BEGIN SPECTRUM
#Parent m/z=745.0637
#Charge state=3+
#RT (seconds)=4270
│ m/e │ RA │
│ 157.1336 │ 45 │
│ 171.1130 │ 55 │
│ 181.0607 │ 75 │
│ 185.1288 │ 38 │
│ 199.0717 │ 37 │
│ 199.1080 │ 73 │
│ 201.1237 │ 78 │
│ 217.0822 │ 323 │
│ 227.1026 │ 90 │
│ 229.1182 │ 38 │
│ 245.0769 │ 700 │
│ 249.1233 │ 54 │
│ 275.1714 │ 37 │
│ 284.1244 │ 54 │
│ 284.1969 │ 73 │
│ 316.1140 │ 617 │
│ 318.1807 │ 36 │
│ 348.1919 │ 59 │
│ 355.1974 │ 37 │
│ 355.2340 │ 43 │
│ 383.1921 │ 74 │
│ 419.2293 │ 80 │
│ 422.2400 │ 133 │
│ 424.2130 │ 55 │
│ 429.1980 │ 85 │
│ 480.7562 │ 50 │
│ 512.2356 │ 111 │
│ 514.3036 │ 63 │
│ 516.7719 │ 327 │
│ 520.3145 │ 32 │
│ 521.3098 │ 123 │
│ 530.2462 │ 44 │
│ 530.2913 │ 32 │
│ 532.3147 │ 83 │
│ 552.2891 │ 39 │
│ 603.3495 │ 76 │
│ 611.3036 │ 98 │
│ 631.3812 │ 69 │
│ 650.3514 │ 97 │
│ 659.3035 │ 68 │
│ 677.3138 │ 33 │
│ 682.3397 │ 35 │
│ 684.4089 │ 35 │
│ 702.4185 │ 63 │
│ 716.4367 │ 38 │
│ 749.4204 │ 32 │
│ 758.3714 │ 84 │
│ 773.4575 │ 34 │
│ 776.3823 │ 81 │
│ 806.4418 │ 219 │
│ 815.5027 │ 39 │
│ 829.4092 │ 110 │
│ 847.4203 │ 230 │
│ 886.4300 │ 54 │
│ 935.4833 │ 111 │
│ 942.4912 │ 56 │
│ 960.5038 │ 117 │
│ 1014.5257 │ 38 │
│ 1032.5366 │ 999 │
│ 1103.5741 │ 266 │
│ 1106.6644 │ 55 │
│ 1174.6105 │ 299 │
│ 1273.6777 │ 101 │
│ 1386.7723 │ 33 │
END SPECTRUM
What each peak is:
| m/z | ion |
|---|---|
| 275.1714 | y2 +QK |
| 422.2400 | y3 +F |
| 521.3098 | y4 +V |
| 650.3514 | y5 +E |
| 749.4204 | y6 +V |
| 806.4418 | y7 +G |
| 935.4833 | y8 +E |
| 1032.5366 | y9 +P |
| 516.7719 | y9 2+ |
| 1103.5741 | y10 +A |
| 552.2891 | y10 2+ |
| 1174.6105 | y11 +A |
| 1273.6777 | y12 +V |
| 1386.7723 | y13 +L |
| 245.0769 | b2 +DE |
| 316.1140 | b3 +A |
| 429.1980 | b4 +I |
| 530.2462 | b5 +T |
| 677.3138 | b6 +F |
| 776.3823 | b7 +V |
| 847.4203 | b8 +A |
| 960.5038 | b9 +L |
| 1014.5257 | y9-H2O |
| 512.2356 | b5-H2O |
| 659.3035 | b6-H2O |
| 758.3714 | b7-H2O |
| 829.4092 | b8-H2O |
| 942.4912 | b9-H2O |
| 217.0822 | a2 |
| 157.1336 | int AI-CO |
| 171.1130 | int VA |
| 185.1288 | int AI |
| 199.1080 | int PE-CO |
| 201.1237 | int VE-CO |
| 227.1026 | int PE |
| 229.1182 | int VE |
| 249.1233 | int TF |
| 284.1244 | int PEG |
| 284.1969 | int VAL |
| 318.1807 | int FVA |
| 348.1919 | int TFV |
| 355.2340 | int ALVA |
| 383.1921 | int PEGV |
| 419.2293 | int TFVA |
| 611.3036 | int PEGVEV |
Likeliest peptide: DEAITFVALVAAPEGVEVFQK 99%
PTMs: none
Molecular formula: C103H161N23O32
Calculated mass: 2232.1678 Da
Precursor error: +0.7 ppm
Backbone bonds with an ion: 18 of 20
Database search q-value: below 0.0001

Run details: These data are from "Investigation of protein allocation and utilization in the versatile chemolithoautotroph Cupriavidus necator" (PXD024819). The sample was taken from Cupriavidus necator H16. Experimental condition: strain: H16 (DSM 428); genome: GCA_000009285.2; material: whole cells; setting: chemostat steady state; medium: minimal medium, ammonium limitation (fructose carbon source); dilution rate: 0.20 per hour. Proteins were digested with trypsin. The spectra come from Q Exactive HF, and fragmentation was by HCD.